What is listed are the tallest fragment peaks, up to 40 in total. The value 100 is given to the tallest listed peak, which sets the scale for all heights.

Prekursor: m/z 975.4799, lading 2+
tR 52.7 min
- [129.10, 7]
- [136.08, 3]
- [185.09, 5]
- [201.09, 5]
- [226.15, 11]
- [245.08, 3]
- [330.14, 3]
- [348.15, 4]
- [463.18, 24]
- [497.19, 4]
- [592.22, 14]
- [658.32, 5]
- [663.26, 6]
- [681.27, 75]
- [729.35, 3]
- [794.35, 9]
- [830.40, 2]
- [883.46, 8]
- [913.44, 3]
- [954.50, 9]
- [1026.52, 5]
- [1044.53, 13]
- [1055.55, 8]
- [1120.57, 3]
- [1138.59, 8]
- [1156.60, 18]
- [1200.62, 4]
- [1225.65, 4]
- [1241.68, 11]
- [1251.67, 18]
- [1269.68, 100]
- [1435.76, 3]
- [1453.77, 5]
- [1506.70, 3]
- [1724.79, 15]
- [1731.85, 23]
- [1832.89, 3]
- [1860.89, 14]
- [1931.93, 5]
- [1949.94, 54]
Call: PKPPSYNVATTLPSYDEA
Probability correct: 99%
Alternative assignments: n/a
Modifications: none | Elemental formula: C88H132N20O30 | Monoisotopic mass: 1948.9418 Da | Intensity explained: 89% | Bonds covered: 9 of 17 | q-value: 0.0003 | Source protein: Nedd4 family interacting protein 1 (NDFIP1, A0A3Q1MAX3) | Species: Bos taurus | Measured neutral mass: 1948.945 Da
What each peak is: immonium Y = 136.08; int PS = 185.09; y2-H2O = 201.09; b2 = 226.15; int DE = 245.08; int PSY-H2O = 330.14; int PSY = 348.15; int PSYD = 463.18; y4 = 497.19; int PSYDE = 592.22; int PPSYNV = 658.32; y6-H2O = 663.26; y6 = 681.27; y7 = 794.35; b8 = 883.46; b9 = 954.50; b10 = 1055.55; b11-H2O = 1138.59; b11 = 1156.60; a12 = 1241.68; b12-H2O = 1251.67; b12 = 1269.68; b14-H2O = 1435.76; b14 = 1453.77; y16 = 1724.79; b16 = 1731.85; b17 = 1860.89; parent = 1949.94

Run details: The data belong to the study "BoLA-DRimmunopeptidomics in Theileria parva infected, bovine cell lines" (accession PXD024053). Sample: Bos taurus. Immunopeptidomics of Theileria parva-infected bovine lymphocyte cell lines with defined BoLA genotypes, to identify parasite peptides presented by BoLA-I and BoLA-DR as candidate T-cell antigens. These runs hold BoLA-DR (ILA-21) eluted peptides from individual cell lines, split into pooled odd and even HPLC fractions. Enzyme field: none; sample not digested.